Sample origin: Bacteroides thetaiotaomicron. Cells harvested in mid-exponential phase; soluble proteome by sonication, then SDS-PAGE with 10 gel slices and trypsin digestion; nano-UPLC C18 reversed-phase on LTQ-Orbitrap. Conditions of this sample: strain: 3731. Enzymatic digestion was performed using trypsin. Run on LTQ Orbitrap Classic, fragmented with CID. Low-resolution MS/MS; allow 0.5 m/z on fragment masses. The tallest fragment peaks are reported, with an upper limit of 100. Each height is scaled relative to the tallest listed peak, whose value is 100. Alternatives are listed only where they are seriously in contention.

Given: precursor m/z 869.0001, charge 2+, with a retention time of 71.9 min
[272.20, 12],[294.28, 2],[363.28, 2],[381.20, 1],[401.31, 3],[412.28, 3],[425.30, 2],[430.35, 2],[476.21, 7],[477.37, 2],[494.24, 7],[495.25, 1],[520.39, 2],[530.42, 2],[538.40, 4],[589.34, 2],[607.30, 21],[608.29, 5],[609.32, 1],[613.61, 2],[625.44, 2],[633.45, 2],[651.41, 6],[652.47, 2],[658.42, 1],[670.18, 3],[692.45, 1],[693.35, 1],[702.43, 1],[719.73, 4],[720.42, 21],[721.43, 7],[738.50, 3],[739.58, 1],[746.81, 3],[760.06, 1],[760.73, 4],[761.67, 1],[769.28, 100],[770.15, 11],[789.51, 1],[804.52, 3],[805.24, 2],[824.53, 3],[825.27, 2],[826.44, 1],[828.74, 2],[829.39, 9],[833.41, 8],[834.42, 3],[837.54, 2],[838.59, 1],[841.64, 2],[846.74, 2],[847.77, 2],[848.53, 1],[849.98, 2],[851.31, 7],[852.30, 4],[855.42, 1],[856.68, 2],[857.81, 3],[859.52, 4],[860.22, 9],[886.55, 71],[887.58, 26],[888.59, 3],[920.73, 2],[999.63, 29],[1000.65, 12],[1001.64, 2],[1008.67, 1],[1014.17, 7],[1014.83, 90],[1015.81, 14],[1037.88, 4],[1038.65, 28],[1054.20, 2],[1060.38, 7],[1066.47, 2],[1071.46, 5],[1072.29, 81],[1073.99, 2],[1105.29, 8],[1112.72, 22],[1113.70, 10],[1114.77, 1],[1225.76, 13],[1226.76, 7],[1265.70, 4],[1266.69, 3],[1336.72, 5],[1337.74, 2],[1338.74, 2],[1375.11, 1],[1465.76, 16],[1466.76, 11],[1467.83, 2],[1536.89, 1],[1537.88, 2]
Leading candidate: SIPTLLLIPMKEEPR [confident, 99%]
Mods: none | Formula: C79H137N19O22S | Precursor error: -2.9 ppm | Explained intensity: 46% | Bonds covered: 9 of 14 | Protein match: Thioredoxin (trxA, A0A0P0ET65) | Position in protein: 123-137
Fragment assignments: y2 (272.20); y3 (401.31); b6 (625.44); y5 (658.42); y11²⁺ (670.18); y12²⁺ or b7-H2O (720.42); b7 (738.50); b7 13C (739.58); y13²⁺ (769.28); prec-H2O²⁺ (860.22); y7 (886.55); y7 13C (887.58); y8 (999.63); y8 13C (1000.65); y9 (1112.72); y9 13C (1113.70); y10 (1225.76); y10 13C (1226.76); b12 (1336.72); b12 13C (1337.74); b13 (1465.76); b13 13C (1466.76)